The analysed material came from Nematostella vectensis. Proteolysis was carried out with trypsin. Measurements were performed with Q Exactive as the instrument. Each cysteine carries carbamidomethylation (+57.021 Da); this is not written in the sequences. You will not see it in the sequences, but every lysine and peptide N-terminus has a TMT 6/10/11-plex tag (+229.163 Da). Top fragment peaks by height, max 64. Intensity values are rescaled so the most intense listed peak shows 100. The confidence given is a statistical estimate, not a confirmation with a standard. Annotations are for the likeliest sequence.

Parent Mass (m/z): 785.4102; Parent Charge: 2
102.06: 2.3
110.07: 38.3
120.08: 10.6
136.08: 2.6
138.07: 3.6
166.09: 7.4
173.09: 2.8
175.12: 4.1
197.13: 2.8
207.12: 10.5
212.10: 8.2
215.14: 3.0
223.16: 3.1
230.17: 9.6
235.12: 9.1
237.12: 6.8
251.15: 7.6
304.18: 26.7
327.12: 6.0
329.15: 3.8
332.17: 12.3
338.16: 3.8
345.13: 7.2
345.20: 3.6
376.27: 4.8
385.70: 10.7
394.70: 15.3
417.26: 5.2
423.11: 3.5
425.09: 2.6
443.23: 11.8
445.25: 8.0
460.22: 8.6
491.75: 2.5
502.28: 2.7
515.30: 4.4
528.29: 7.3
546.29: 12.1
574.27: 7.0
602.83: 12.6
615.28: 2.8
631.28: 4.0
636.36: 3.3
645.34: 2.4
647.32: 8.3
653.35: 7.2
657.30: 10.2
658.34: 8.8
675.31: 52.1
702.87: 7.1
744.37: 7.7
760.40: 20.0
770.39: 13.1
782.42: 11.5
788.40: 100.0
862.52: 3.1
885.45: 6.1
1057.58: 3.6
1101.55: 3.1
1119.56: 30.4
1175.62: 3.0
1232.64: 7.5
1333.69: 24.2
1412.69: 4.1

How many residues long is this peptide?
Peptide length = 12 residues.

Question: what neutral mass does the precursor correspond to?
1568.806 Da = 2 × (m/z − 1.00728).

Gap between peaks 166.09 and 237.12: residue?
Gap: 71.03 | Match: alanine (A) | Residue mass: 71.04

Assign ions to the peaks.
110.07 imm(H); 120.08 imm(F); 166.09 y1; 173.09 int. TA; 197.13 int. TL-H2O; 207.12 int. PH-CO; 215.14 int. TL; 223.16 int. HL-CO; 230.17 cleaved tag; 235.12 int. PH; 237.12 y2; 251.15 int. HL; 332.17 int. PPH; 345.20 b1; 445.25 int. LPPH; 460.22 b2; 574.27 b3; 647.32 a4; 657.30 b4-H2O; 658.34 b10-H2O²⁺; 675.31 b4; 702.87 b11²⁺; 760.40 a5; 770.39 b5-H2O; 782.42 y7; 788.40 b5; 885.45 b6; 1101.55 b8-H2O; 1119.56 b8; 1232.64 b9; 1333.69 b10

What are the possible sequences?
  DDNTLPPHLTAF (prob. 99%)

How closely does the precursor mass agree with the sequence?
That is an error of +1.3 ppm, since the calculated m/z is 785.4092.

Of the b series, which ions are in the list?
b1, b2, b3, b4, b5, b6, b8, b9, b10 and b11.

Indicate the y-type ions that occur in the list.
y1, y2 and y7.